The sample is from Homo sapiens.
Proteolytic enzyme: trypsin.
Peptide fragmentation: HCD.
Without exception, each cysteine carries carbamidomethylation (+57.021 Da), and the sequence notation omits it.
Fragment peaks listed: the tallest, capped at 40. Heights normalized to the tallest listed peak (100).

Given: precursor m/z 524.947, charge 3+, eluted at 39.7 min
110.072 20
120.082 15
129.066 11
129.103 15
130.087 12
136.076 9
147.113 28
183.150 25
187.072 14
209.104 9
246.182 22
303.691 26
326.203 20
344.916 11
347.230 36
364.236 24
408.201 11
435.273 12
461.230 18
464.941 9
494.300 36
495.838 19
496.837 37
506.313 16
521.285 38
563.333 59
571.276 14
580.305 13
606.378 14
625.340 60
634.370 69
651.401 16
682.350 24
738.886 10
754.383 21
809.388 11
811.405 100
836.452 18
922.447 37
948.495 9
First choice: ILHAAGAQGEMFTVK 99%
Mods: none | Chemical formula: C70H113N19O20S | Theoretical neutral mass: 1571.8130 Da | Protein: Protein Mdm4 (MDM4, O15151) | Position in protein: 36-50 | Organism: Homo sapiens | Neutral mass: 1571.819 Da | Stretches of unproven order: I1-H3
Annotated peaks:
mz,ion
147.113,y1
246.182,y2
347.230,y3
494.300,y4
625.340,y5
754.383,y6
811.405,y7
364.236,b3
435.273,b4
506.313,b5
563.333,b6
634.370,b7
948.495,b10
129.103,y1-H2O
130.087,y1-NH3
461.230,y8-H2O(2+)
606.378,a7
129.066,internal AG
187.072,internal GE
209.104,internal HA
110.072,imm(H)
120.082,imm(F)